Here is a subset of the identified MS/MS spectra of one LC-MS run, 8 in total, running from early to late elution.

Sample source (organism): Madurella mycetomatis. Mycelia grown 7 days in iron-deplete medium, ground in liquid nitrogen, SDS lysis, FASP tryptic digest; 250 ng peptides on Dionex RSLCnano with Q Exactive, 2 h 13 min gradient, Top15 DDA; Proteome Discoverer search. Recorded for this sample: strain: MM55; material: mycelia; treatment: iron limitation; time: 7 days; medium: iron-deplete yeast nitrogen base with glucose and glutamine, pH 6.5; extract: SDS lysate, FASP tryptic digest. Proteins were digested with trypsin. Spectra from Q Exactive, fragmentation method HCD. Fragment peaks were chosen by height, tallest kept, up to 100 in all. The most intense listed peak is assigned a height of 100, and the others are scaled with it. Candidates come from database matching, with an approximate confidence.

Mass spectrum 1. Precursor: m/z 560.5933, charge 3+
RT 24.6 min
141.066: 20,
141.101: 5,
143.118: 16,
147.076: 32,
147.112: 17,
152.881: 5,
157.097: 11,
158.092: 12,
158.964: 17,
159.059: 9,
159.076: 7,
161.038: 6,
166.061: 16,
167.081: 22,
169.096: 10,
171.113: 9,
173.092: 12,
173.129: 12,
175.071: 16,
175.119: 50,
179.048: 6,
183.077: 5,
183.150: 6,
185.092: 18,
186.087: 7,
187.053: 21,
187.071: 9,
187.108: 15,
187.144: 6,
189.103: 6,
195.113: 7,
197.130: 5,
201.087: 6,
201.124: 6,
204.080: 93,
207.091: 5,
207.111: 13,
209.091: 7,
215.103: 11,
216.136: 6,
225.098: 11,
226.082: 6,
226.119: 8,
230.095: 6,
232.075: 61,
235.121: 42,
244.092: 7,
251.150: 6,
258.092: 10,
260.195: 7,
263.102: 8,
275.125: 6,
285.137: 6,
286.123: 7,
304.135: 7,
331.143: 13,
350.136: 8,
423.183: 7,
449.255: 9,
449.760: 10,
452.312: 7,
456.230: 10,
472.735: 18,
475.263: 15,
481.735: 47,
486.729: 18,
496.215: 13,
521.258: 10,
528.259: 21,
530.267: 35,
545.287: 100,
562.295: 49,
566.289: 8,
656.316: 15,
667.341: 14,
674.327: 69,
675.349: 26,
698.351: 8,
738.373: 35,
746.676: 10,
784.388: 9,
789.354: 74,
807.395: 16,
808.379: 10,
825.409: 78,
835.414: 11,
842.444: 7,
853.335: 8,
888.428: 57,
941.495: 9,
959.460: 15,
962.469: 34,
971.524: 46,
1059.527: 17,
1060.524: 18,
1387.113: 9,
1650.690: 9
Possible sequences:
1. SSFDPSPHSATYVER | 99%
Precursor mass error: -0.4 ppm | Bonds covered: 8 of 14 | Taxon: Madurella mycetomatis | Measured neutral mass: 1678.758 Da
Assigned peaks: a2 (147.076), y1-NH3 (158.092), b2 (175.071), y1 (175.119), b3-H2O (304.135), internal SFD (350.136), y8-H2O^2 (472.735), y8^2 (481.735), y9-H2O^2 (521.258), y9^2 (530.267), y4 (566.289), y5 (667.341), y6 (738.373), y7-H2O (807.395), y7-NH3 (808.379), y7 (825.409), y8 (962.469), y9 (1059.527), y9 M+1 (1060.524)

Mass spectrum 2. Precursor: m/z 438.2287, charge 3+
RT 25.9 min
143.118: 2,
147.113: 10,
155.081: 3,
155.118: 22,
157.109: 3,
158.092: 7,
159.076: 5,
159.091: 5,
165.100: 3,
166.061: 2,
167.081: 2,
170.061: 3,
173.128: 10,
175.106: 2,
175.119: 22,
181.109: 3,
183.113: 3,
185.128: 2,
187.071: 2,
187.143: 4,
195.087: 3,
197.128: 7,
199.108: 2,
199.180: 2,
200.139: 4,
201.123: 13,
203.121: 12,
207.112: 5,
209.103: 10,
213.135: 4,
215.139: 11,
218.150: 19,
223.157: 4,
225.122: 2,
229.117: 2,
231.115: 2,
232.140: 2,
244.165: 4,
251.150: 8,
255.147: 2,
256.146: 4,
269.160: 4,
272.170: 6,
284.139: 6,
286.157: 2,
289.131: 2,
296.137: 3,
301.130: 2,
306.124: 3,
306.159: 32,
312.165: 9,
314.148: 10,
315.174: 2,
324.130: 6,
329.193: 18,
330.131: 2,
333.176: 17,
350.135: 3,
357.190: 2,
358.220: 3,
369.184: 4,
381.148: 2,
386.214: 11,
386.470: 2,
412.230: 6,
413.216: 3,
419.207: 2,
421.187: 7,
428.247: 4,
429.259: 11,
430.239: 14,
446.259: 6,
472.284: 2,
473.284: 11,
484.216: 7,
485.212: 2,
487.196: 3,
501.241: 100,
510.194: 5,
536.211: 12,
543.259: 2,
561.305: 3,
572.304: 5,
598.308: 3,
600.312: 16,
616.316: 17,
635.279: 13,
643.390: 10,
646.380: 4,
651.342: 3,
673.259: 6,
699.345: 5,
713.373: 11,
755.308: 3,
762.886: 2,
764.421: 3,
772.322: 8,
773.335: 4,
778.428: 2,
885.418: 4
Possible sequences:
1. RTGADVPWTPGR | 99%
Precursor mass error: -3.1 ppm | Bonds covered: 9 of 11 | Taxon: Madurella mycetomatis | Measured neutral mass: 1311.664 Da
Assigned peaks: y1-H2O (157.109), b3^2 (158.092), immonium W (159.091), y3^2 (165.100), y1 (175.119), y4-NH3^2 (207.112), y2 (232.140), y3-NH3 (312.165), b3 (315.174), y3 (329.193), y6^2 (357.190), a4 (358.220), b4-NH3 (369.184), b4 (386.214), y4-H2O (412.230), y4-NH3 (413.216), y4 (430.239), b5-NH3 (484.216), b5 (501.241), y5-H2O (598.308), b6 (600.312), y5 (616.316), y6 (713.373)

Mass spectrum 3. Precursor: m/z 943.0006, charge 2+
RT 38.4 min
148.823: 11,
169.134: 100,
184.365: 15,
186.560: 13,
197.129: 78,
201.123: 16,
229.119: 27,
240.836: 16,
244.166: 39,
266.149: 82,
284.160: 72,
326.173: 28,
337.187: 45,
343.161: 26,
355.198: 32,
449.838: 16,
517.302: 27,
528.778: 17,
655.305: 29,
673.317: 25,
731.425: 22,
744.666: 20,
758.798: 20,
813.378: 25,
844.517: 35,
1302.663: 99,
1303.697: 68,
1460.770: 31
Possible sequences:
1. EVPVSAPSASSAATITATPK | 90%
Precursor mass error: +1.4 ppm | Bonds covered: 6 of 19 | Taxon: Madurella mycetomatis | Measured neutral mass: 1883.987 Da
Assigned peaks: a2 (201.123), b2 (229.119), y2 (244.166), b3 (326.173), y5 (517.302), y7 (731.425), y16 (1460.770)

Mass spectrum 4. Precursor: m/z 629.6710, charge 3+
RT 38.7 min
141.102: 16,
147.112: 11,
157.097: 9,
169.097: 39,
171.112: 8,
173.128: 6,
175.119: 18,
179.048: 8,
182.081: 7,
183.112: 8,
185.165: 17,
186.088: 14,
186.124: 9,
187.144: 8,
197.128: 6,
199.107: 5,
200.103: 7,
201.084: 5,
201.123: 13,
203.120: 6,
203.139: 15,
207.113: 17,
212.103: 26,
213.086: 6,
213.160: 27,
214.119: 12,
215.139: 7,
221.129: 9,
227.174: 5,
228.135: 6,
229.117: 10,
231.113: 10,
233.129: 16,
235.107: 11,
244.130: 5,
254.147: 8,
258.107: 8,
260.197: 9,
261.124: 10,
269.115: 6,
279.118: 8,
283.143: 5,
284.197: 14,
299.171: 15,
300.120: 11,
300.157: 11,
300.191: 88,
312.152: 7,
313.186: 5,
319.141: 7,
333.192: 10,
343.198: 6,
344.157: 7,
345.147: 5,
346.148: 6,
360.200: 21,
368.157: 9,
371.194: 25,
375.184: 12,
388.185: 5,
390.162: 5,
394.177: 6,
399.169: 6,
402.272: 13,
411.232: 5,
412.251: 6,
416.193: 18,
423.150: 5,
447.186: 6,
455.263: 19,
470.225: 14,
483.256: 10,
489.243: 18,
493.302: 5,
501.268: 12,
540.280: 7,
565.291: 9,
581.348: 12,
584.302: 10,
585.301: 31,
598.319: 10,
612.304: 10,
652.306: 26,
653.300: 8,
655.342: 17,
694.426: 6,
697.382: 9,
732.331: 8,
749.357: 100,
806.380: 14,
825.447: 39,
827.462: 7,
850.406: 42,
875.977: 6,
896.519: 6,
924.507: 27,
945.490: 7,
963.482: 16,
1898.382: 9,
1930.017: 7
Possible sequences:
1. AGVKPSDIGVITPYEGQR | 99%
Precursor mass error: +0.7 ppm | Bonds covered: 10 of 17 | Measured neutral mass: 1885.991 Da
Assigned peaks: y1 (175.119), b3 (228.135), internal PSD (300.120), internal KPS (313.186), y3 (360.200), y6^2 (375.184), internal PYEG (447.186), internal PSDIG (470.225), y4 (489.243), y5 (652.306), b7 (655.342), y6-NH3 (732.331), y6 (749.357), b9 (825.447), y7 (850.406), y8 (963.482)

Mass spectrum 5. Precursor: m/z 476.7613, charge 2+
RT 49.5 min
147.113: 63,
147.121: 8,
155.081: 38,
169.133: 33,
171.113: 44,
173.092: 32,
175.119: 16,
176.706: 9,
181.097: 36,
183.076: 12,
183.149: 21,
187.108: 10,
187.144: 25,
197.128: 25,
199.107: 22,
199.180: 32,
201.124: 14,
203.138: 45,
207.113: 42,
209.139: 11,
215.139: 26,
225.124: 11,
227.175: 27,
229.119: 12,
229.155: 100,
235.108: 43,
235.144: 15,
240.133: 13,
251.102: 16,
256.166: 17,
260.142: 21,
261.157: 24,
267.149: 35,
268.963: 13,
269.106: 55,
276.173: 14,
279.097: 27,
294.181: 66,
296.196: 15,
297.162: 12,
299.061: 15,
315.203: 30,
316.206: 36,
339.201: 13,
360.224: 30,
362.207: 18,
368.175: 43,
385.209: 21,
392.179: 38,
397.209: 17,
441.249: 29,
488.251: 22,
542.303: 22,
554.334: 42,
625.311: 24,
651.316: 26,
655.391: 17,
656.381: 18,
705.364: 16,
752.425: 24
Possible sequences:
1. EAPTLFFK | 99%
Precursor mass error: +1.6 ppm | Bonds covered: 4 of 7 | Taxon: Madurella mycetomatis | Measured neutral mass: 951.508 Da
Assigned peaks: y1 (147.113), a2 (173.092), b2-H2O (183.076), y2 (294.181), y3 (441.249), y4 (554.334)

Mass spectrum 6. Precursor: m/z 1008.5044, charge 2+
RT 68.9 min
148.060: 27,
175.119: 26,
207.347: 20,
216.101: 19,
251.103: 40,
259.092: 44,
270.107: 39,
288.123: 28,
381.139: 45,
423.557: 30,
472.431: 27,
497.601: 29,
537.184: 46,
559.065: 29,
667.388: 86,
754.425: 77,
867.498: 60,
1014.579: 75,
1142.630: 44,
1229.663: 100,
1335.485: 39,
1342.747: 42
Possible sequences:
1. EGTEEQLSQFLSPQLGPR | 99%
Precursor mass error: -0.9 ppm | Bonds covered: 8 of 17 | Taxon: Madurella mycetomatis | Measured neutral mass: 2014.994 Da
Assigned peaks: y1 (175.119), internal EE (259.092), b3-H2O (270.107), y6 (667.388), y7 (754.425), y8 (867.498), y9 (1014.579), y10 (1142.630), y11 (1229.663), y12 (1342.747)

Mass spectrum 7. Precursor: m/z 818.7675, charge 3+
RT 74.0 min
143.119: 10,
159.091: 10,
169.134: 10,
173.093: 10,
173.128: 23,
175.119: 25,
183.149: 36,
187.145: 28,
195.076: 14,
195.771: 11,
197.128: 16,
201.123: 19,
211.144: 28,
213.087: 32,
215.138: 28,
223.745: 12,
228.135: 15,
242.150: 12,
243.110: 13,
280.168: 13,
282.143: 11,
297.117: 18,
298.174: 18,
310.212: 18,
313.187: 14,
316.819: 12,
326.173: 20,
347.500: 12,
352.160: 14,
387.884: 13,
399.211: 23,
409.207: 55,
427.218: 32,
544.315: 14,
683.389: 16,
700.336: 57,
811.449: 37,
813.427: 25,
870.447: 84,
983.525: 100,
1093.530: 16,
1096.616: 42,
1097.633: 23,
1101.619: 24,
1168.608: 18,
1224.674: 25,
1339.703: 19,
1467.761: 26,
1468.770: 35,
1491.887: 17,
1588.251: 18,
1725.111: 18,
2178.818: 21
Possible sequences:
1. ETLTIGSATIENQIIGIATESHR | 90%
Precursor mass error: +1.8 ppm | Bonds covered: 9 of 22 | Taxon: Madurella mycetomatis | Measured neutral mass: 2453.281 Da
Assigned peaks: y1 (175.119), b2-H2O (213.087), internal GIA (242.150), b3-H2O (326.173), y3 (399.211), b4-H2O (427.218), y6 (700.336), y7 (813.427), y8 (870.447), y9 (983.525), y10 (1096.616), y11 (1224.674), y13 (1467.761), y13 M+1 (1468.770)

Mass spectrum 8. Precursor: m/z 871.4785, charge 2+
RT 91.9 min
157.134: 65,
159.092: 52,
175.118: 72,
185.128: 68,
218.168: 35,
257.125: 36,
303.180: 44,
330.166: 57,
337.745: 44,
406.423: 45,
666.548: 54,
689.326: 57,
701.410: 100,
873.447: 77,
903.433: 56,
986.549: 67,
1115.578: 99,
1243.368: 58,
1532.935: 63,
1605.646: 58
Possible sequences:
1. ALLTDIELGDLWVGAR | 90%
Precursor mass error: +0.8 ppm | Bonds covered: 7 of 15 | Taxon: Madurella mycetomatis | Measured neutral mass: 1740.942 Da
Assigned peaks: a2 (157.134), immonium W (159.092), y1 (175.118), b2 (185.128), y3 (303.180), internal LTD (330.166), y6 (701.410), y8 (873.447), y9 (986.549), y10 (1115.578)